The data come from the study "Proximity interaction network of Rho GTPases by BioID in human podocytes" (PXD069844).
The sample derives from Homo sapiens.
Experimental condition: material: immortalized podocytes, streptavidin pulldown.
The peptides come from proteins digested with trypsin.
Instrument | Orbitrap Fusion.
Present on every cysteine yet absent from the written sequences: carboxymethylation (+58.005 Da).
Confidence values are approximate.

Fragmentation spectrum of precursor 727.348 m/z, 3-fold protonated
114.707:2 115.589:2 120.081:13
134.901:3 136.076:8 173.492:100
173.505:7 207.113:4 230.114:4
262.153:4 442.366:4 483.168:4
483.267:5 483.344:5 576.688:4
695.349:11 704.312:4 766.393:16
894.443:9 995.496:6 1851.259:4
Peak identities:
262.153	y2
695.349	y6
766.393	y7
894.443	y8
995.496	y9
207.113	a2
120.081	F immonium
136.076	Y immonium
Best candidate: YAEDIFGELFTQANTFASR
Confidence: 90%
Mods: none | Chemical formula: C99H142N24O32 | From protein: Actin-binding protein WASF2 (WASF2, Q9Y6W5) | Residues: 46-64 | Organism: Homo sapiens | Precursor neutral mass: 2179.022 Da